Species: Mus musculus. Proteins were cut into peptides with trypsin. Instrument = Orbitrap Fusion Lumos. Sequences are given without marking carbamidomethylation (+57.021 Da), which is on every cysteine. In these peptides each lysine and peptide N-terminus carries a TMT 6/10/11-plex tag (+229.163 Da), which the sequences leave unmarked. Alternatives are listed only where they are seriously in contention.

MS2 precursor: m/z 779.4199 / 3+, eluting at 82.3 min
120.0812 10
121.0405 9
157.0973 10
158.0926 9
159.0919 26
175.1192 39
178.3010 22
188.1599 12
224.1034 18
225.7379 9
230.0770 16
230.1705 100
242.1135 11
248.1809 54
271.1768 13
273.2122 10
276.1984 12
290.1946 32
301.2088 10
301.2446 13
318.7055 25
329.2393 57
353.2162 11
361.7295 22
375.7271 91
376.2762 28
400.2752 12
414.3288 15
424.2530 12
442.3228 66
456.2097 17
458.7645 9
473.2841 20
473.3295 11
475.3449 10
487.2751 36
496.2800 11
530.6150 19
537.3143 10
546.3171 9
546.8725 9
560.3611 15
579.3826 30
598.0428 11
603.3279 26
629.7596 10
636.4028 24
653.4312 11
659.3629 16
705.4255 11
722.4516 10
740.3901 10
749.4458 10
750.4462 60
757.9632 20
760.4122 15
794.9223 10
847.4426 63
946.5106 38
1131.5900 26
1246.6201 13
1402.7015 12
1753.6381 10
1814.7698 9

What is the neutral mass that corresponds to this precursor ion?
2335.238 Da. Working: subtract the proton mass 1.00728 from the m/z, then multiply by 3.

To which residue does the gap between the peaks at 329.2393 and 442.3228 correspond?
Difference 113.0835, in line with leucine or isoleucine (L/I) (residue mass 113.0841).

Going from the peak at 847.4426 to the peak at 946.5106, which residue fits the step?
The match is valine (V): gap 99.0680, residue mass 99.0684.

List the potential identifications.
VIHGNPSGVDNAVSTWGGALR
Reliability: 0.99
Runners-up: nothing close

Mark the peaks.
157.10 [internal-GV] | 158.09 [y1-NH3] | 159.09 [W immonium] | 175.12 [y1] | 224.10 [internal-PSG-H2O] | 230.08 [internal-DN] | 230.17 [intact tag] | 242.11 [internal-PSG] | 271.18 [y2-NH3] | 290.19 [b3++] | 301.24 [a1] | 318.71 [b4++] | 329.24 [b1] | 375.73 [b5++] | 414.33 [a2] | 424.25 [b6++] | 442.32 [b2] | 456.21 [internal-PSGVD] | 458.76 [b7-H2O++] | 473.28 [y5] | 487.28 [b8-H2O++] | 496.28 [b8++] | 579.38 [b3] | 603.33 [b10++] | 636.40 [b4] | 659.36 [y6] | 722.45 [a5] | 750.45 [b5] | 760.41 [y7] | 847.44 [y8] | 946.51 [y9] | 1131.59 [y11] | 1246.62 [y12] | 1402.70 [y14]

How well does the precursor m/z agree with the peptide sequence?
Calc. m/z 779.4151, error +6.1 ppm.

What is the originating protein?
Mevalonate kinase (Mvk, Q9R008), residues 195 to 215.

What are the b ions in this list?
b1, b2, b3, b4, b5, b6, b8 and b10.

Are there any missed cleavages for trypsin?
It has none.